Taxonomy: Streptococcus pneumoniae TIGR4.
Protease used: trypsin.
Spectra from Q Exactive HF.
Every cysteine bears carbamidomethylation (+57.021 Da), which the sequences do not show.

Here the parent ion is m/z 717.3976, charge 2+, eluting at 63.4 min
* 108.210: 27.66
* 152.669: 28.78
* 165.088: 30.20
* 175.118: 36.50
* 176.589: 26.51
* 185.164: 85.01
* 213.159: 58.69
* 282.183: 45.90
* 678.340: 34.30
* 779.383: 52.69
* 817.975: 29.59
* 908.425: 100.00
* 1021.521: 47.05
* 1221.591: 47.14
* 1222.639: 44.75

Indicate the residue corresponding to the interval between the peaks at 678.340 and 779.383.
With a residue mass of 101.048, threonine (T) matches the gap of 101.043.

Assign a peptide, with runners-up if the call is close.
LVSLLETSESTVR - 99%

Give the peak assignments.
- 908.425: y8
- 185.164: a2
- 213.159: b2
- 779.383: y7
- 1021.521: y9
- 282.183: b3-H2O
- 175.118: y1
- 678.340: y6

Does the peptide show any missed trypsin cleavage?
Missed sites: 0.

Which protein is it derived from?
Lactose phosphotransferase system repressor (lacR-1, A0A0H2UPN6), residues 25 to 37.

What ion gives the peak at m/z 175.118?
For m/z 175.118, the assignment is y1: the last residue (R), charge 1+.